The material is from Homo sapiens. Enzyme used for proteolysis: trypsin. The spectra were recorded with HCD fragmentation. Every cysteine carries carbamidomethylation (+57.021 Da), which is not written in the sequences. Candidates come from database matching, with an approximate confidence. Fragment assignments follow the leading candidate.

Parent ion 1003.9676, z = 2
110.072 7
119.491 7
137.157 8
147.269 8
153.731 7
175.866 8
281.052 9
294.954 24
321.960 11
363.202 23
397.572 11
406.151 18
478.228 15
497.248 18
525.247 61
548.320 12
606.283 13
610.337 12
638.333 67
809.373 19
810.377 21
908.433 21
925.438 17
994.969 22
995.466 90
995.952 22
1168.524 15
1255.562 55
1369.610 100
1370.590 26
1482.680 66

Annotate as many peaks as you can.
110.072 → imm(H)
363.202 → y3
478.228 → y4
497.248 → a6
525.247 → b6
610.337 → a7
638.333 → b7
809.373 → y7
810.377 → y14²⁺
908.433 → y8
994.969 → p-H2O²⁺
995.466 → p-NH3²⁺
1168.524 → y10
1255.562 → y11
1369.610 → y12
1482.680 → y13

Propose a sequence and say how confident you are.
1. GTSAAHLNSMEVTTEDTSR: confident

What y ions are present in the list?
y3, y4, y7, y8, y10, y11, y12, y13 and y14.